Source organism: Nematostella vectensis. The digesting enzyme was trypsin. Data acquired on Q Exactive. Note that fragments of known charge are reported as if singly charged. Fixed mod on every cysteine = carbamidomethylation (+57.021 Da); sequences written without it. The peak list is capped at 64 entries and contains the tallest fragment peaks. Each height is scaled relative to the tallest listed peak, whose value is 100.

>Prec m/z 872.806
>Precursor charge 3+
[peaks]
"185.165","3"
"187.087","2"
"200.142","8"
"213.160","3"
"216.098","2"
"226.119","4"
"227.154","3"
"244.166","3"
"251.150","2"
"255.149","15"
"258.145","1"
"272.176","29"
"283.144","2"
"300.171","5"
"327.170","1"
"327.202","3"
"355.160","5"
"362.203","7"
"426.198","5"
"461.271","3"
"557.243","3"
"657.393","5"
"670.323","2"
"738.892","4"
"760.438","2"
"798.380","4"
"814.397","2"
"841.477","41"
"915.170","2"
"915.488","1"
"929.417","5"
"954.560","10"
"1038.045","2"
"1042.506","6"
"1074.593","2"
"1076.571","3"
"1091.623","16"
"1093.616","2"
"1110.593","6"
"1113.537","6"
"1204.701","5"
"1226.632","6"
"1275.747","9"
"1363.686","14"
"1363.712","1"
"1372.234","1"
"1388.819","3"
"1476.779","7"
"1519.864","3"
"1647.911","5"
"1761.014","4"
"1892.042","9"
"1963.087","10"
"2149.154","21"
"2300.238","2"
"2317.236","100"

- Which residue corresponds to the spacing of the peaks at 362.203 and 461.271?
  Here the gap is 99.068, a match for valine (V) with its residue mass of 99.068.

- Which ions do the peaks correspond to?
  m/z 216.098: SQ internal
m/z 226.119: PAG internal
m/z 251.150: IH internal
m/z 258.145: y2-NH3
m/z 272.176: a2
m/z 300.171: b2
m/z 355.160: PAGE internal
m/z 362.203: y3
m/z 426.198: PAGEA internal
m/z 461.271: y4
m/z 657.393: y6
m/z 760.438: y14 2+
m/z 841.477: y8
m/z 954.560: y9
m/z 1038.045: y19-NH3 2+
m/z 1074.593: y10-NH3
m/z 1091.623: y10
m/z 1110.593: y21 2+
m/z 1204.701: y11
m/z 1226.632: b23-H2O 2+
m/z 1275.747: y12
m/z 1388.819: y13
m/z 1519.864: y14
m/z 1647.911: y15
m/z 1761.014: y16
m/z 1892.042: y17
m/z 1963.087: y18
m/z 2149.154: y20
m/z 2300.238: y22-NH3
m/z 2317.236: y22

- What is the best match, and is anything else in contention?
  WLPAGEAMLQMIAIHLPSPVVSQK
Chance of being right: 99%
Other possibilities: none in contention

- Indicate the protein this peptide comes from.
  Tr-type G domain-containing protein (NEMVEDRAFT_v1g162182, A7RSB9), residues 315 to 338.

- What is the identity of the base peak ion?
  The identity of the m/z 2317.236 peak is y22: the last 22 residues (PAGEAMLQMIAIHLPSPVVSQK), charge 1+.

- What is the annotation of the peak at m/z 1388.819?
  m/z 1388.819 is y13: the last 13 residues (IAIHLPSPVVSQK), charge 1+.

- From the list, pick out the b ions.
  b2.